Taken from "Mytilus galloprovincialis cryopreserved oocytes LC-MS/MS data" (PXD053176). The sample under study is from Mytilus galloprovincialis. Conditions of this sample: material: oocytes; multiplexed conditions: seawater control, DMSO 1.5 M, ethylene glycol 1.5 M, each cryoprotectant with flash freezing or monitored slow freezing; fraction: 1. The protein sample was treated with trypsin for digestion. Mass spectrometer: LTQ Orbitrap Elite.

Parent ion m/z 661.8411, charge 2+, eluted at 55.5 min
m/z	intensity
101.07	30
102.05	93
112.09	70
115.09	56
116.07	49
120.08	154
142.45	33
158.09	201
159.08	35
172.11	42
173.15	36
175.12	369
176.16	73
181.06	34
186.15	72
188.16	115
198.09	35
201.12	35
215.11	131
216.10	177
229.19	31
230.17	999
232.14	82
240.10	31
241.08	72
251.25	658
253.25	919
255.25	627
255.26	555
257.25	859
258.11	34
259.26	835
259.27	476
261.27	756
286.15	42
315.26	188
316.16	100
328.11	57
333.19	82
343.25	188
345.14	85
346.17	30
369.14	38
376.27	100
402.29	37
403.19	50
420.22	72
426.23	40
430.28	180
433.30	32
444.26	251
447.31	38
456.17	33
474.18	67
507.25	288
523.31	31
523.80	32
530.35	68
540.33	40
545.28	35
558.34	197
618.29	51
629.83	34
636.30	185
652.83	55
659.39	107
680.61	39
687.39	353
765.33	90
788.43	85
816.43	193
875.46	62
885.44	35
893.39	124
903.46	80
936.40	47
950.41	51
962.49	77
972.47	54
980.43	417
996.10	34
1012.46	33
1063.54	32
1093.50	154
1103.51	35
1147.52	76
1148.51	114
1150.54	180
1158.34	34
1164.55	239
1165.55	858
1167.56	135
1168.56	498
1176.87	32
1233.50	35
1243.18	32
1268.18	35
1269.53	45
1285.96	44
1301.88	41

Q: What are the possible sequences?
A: (+229.16)-LSQEESSTGR
Estimated probability: 99%

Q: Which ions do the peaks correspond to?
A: y1 at 175.12 | y2 at 232.14 | y3 at 333.19 | y4 at 420.22 | y5 at 507.25 | y6 at 636.30 | y7 at 765.33 | y8 at 893.39 | y9 at 980.43 | b1 at 343.25 | b2 at 430.28 | b3 at 558.34 | b4 at 687.39 | b5 at 816.43 | b6 at 903.46 | y1-NH3 at 158.09 | y2-NH3 at 215.11 | y3-NH3 at 316.16 | y4-NH3 at 403.19 | y6-H2O at 618.29 | b3-H2O at 540.33 | b7-H2O at 972.47 | a1 at 315.26 | a2 at 402.29 | a3 at 530.35 | a4 at 659.39 | a5 at 788.43 | a6 at 875.46 | precursor-H2O++ at 652.83 | internal SQE at 345.14 | internal SQEE at 474.18 | Q immonium at 101.07 | E immonium at 102.05 | R-NH3 immonium at 112.09 | whole tag at 230.17

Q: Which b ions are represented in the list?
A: b1, b2, b3, b4, b5 and b6.